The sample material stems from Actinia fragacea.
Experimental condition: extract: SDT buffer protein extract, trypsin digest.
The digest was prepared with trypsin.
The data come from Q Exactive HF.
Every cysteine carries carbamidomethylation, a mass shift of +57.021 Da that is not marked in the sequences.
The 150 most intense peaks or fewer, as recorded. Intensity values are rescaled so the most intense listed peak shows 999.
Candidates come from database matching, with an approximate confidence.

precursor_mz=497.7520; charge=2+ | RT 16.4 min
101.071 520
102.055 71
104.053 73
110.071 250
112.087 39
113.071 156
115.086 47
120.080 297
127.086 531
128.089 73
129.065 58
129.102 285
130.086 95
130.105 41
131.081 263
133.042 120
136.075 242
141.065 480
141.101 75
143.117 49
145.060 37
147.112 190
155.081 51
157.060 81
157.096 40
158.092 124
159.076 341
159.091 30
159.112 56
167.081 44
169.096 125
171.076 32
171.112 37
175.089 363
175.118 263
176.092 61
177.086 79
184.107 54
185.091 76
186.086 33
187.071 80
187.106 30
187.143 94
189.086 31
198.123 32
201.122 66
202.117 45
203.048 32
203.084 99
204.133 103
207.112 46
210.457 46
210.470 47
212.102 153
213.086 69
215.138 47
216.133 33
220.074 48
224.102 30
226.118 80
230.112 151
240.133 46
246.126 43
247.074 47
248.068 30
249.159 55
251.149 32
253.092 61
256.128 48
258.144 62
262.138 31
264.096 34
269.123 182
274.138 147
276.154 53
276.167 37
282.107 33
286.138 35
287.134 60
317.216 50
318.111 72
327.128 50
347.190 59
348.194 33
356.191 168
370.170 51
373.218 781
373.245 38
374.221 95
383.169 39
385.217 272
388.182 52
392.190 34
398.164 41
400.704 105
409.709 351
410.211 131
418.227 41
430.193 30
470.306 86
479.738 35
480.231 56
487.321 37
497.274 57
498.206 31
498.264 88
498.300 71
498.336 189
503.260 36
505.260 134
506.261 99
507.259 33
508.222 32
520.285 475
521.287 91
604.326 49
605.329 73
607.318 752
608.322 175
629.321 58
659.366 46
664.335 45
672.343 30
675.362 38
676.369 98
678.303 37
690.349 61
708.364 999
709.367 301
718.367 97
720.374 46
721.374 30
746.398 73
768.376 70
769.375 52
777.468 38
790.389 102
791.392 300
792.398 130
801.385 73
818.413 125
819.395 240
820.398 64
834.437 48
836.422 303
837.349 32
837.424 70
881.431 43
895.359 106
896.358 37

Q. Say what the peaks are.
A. 101.071 -> imm(Q), 112.087 -> imm(R-NH3), 120.080 -> imm(F), 131.081 -> a2, 141.065 -> b2-H2O, 158.092 -> y1-NH3, 159.076 -> b2, 171.076 -> TS-H2O internal, 175.118 -> y1, 189.086 -> TS internal, 202.117 -> TQ-CO internal, 212.102 -> TQ-H2O internal, 230.112 -> TQ internal, 269.123 -> b3-H2O, 276.167 -> y2, 287.134 -> b3, 356.191 -> y3-NH3, 370.170 -> b4-H2O, 373.218 -> y3, 374.221 -> y3 isotope, 388.182 -> b4, 409.709 -> y7-H2O++, 410.211 -> y7-H2O++ isotope, 503.260 -> y4-NH3, 520.285 -> y4, 521.287 -> y4 isotope, 607.318 -> y5, 608.322 -> y5 isotope, 690.349 -> y6-H2O, 708.364 -> y6, 709.367 -> y6 isotope, 818.413 -> y7-H2O, 819.395 -> y7-NH3, 820.398 -> y7-NH3 isotope, 836.422 -> y7, 837.424 -> y7 isotope

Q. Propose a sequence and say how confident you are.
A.
1) GTQTSFPTR: confident

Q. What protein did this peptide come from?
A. Ribokinase (LOC116291087, A0A6P8HC99, Actinia tenebrosa), residues 298 to 306.

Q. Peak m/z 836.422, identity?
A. The ion y7 accounts for m/z 836.422: the last 7 residues (QTSFPTR), charge 1+.

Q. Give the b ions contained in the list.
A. b2, b3 and b4.